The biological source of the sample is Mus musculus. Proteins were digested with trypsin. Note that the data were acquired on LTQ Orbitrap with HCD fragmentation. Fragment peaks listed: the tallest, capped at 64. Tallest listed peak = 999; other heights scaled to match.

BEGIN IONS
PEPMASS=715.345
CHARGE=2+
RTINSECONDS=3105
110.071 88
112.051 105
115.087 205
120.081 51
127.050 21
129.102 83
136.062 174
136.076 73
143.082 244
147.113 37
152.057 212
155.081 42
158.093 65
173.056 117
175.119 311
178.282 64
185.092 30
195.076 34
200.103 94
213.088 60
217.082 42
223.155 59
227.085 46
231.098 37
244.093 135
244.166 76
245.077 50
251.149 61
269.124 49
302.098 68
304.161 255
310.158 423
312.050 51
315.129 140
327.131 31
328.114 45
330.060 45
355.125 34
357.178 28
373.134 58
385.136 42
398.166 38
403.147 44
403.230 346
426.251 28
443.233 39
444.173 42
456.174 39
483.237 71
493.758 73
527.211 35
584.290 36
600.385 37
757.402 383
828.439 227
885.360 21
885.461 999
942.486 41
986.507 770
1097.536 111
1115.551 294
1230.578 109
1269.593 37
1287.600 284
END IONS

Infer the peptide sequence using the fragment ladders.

Precursor m/z = 715.345, charge = 2+, neutral mass = 1428.675 Da.

Here is the y series, read from the C-terminus and starting from water plus a proton (19.018):
y1 175.119: +156.101 = R
y2 304.161: +129.042 = E
y3 403.230: +99.069 = V
y4 757.402: +354.172 = K(+226.08)
y5 828.439: +71.037 = A
y6 885.461: +57.022 = G
y7 986.507: +101.046 = T
y8 1115.551: +129.044 = E
y9 1230.578: +115.027 = D
y10 1287.600: +57.022 = G
The last y ion falls 142.08 short of MH+, which corresponds to perhaps A + A

b ions, from the N-terminus, starting at a proton (1.007):
b2 143.082: +142.075 = perhaps A + A
b3 200.103: +57.021 = G
b4 315.129: +115.026 = D
b5 444.173: +129.044 = E

Sequence with mass gaps: [142.075]GDETGAK(bio)VER.

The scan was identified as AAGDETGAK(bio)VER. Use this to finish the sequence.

AA accounts for the 142.075 gap (calc. 142.074).
Whole peptide: calculated 1428.667 Da, measured 1428.675.

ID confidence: 90%
Peak assignments:
115.087,a2
143.082,b2
158.093,y1-17
173.056,int GD
175.119,y1
200.103,b3
213.088,int ET-18
217.082,int DE-28
231.098,int ET
244.093,int AGD
245.077,int DE
302.098,int GDE
304.161,y2
315.129,b4
373.134,int AGDE
403.147,int GDET
403.230,y3
443.233,y6(2+)
444.173,b5
483.237,int GAK(bio)
493.758,y7(2+)
527.211,b6-18
584.290,int TGAK(bio)
757.402,y4
828.439,y5
885.461,y6
986.507,y7
1097.536,y8-18
1115.551,y8
1230.578,y9
1269.593,y10-18
1287.600,y10